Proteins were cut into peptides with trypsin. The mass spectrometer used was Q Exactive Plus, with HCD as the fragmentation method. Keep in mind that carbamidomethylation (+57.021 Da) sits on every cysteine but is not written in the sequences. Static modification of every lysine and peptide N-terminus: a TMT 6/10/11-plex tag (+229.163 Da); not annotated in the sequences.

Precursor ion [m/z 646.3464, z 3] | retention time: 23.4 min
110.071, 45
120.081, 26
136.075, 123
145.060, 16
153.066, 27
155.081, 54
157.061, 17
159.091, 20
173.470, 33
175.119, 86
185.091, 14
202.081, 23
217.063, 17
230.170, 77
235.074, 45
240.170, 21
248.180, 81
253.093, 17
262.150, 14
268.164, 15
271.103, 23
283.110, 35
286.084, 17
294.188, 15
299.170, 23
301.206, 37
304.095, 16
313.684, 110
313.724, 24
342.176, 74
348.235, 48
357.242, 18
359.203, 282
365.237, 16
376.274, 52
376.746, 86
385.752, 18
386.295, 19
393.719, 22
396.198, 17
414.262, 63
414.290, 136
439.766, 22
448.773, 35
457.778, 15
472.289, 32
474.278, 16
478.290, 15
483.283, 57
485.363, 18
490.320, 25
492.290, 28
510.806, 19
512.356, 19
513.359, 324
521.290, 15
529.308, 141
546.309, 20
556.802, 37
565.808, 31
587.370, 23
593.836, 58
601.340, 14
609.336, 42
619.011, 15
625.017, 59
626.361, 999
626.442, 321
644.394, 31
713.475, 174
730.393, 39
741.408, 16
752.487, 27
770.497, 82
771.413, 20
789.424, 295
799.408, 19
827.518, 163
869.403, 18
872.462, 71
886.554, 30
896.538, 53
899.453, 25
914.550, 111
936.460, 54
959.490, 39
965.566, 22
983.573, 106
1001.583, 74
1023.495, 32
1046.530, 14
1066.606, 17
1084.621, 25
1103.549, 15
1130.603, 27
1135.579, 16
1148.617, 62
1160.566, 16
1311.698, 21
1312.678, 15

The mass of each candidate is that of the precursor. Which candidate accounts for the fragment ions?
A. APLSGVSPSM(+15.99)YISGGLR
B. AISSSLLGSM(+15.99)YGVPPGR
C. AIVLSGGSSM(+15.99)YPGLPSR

Answer: C, AIVLSGGSSM(+15.99)YPGLPSR. Match counts for b and y ions: 2 for A, 3 for B and 20 for C.

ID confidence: 0.99
Fragment annotation: 136.075 imm(Y), 145.060 internal SG, 155.081 internal PG, 175.119 y1, 185.091 internal PS, 202.081 internal SGG, 217.063 internal SM(+15.99)-H2O, 230.170 tag ion, 235.074 internal SM(+15.99), 262.150 y2, 268.164 internal PGL, 301.206 b1, 313.684 y6++, 342.176 y3-NH3, 359.203 y3, 386.295 a2, 414.290 b2, 472.289 y4, 485.363 a3, 513.359 b3, 529.308 y5, 609.336 y6-NH3, 625.017 prec-CH4SO+++, 626.361 y6, 626.442 b4, 713.475 b5, 752.487 b6-H2O, 770.497 b6, 771.413 y7-H2O, 789.424 y7, 827.518 b7, 872.462 y8-CH4SO, 886.554 a8, 896.538 b8-H2O, 914.550 b8, 936.460 y8, 959.490 y9-CH4SO, 983.573 b9-H2O, 1001.583 b9, 1023.495 y9, 1046.530 y10-CH4SO, 1084.621 b10-CH4SO, 1103.549 y11-CH4SO, 1130.603 b10-H2O, 1148.617 b10, 1160.566 y12-CH4SO